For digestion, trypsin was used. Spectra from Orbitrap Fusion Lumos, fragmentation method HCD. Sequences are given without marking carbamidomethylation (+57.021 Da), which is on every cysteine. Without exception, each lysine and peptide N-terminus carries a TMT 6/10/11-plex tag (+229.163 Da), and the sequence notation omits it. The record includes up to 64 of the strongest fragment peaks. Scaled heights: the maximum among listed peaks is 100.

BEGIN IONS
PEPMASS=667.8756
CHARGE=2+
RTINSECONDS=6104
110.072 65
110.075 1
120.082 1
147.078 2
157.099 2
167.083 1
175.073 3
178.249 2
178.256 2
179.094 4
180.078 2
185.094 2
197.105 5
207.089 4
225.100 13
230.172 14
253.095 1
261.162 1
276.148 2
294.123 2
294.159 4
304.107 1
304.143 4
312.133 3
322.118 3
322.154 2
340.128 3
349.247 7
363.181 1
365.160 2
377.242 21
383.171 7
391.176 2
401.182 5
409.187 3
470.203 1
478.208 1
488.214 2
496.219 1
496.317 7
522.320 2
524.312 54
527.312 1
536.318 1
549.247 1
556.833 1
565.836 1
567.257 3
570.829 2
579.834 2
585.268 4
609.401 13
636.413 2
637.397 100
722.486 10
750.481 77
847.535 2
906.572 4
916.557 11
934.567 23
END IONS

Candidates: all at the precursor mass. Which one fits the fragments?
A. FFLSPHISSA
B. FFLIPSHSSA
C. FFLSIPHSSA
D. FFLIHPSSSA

Option B: FFLIPSHSSA. b and y ions that find a matching peak: 5 for A, 11 for B, 7 for C and 7 for D.

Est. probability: 0.99
Peaks accounted for:
- y(4), 401.18
- y(5), 488.21
- y(6), 585.27
- b(1), 377.24
- b(2), 524.31
- b(3), 637.40
- b(4), 750.48
- b(5), 847.54
- b(6), 934.57
- b(7)++, 536.32
- b(8)++, 579.83
- y(4)-H2O, 383.17
- y(5)-H2O, 470.20
- y(6)-H2O, 567.26
- b(6)-H2O, 916.56
- b(7)-H2O++, 527.31
- b(8)-H2O++, 570.83
- a(1), 349.25
- a(2), 496.32
- a(3), 609.40
- a(4), 722.49
- a(6), 906.57
- int SS-CO, 147.08
- int PS-CO, 157.10
- int PS-H2O, 167.08
- int SS, 175.07
- int PS, 185.09
- int SH-CO, 197.11
- int SH-H2O, 207.09
- int SH, 225.10
- int FL, 261.16
- int SHS-H2O, 294.12
- int PSH-H2O, 304.14
- int SHS, 312.13
- int PSH, 322.15
- int PSHS, 409.19
- int PSHSS, 496.22
- imm(H), 110.07
- imm(F), 120.08
- tag ion, 230.17